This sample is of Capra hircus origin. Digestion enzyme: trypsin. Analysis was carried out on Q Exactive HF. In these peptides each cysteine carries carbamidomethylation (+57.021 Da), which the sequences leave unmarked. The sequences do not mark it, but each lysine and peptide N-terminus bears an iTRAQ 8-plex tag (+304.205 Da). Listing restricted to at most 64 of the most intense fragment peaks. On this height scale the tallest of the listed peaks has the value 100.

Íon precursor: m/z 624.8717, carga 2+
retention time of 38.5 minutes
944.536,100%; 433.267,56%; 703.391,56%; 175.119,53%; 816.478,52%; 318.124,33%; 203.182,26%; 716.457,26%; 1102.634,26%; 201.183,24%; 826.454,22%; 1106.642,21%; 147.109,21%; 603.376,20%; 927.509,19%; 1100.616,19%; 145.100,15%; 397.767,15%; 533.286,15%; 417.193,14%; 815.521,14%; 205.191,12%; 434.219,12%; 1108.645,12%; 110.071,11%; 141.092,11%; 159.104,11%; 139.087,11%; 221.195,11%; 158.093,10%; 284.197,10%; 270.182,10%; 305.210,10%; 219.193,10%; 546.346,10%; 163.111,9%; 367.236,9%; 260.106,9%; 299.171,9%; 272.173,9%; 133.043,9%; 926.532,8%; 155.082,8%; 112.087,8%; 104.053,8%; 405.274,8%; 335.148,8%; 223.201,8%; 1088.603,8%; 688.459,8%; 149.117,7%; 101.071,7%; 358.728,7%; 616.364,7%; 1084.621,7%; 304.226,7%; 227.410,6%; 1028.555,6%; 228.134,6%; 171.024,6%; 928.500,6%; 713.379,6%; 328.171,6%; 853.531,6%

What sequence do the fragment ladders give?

The precursor appears at m/z 624.8717 with charge 2+; its neutral mass is 1247.729 Da.

y ions: C-terminus first, starting mass water plus a proton (19.018):
y1 175.119: +156.101 = R
y2 335.148: +160.029 = C(+57.02)
y3 434.219: +99.071 = V
y4 533.286: +99.067 = V
y6 703.391: +170.105 = a gap that fits A + V, or G + L/I (order open)
y7 816.478: +113.087 = L/I
Last y ion to MH+: 432.26 = Q with the terminal +304.21

b series (read from the N-terminus; start 1.007, a proton):
b1 433.267: +432.260 = Q with the terminal +304.21
b2 546.346: +113.079 = L/I
b3 603.376: +57.030 = G
b4 716.457: +113.081 = L/I
b5 815.521: +99.064 = V
Gap from the last b ion to MH+ - H2O: 415.20 = residues not identified by this step

This spectrum was matched to QLGLVVCR, which has a computed mass of 1247.733 Da. The masses do not tell L from I, so that choice is not read from the ladders.

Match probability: 0.99
Explained peaks:
ion	m/z
y1	175.119
y2	335.148
y3	434.219
y4	533.286
y6	703.391
y7	816.478
b1	433.267
b2	546.346
b3	603.376
b4	716.457
b5	815.521
y1-NH3	158.093
y2-NH3	318.124
y3-NH3	417.193
a1	405.274
precursor-NH3++	616.364
internal GLV	270.182
internal LGL	284.197
imm. Q	101.071
imm. R-NH3	112.087
imm. C(cam)	133.043
intact tag	305.210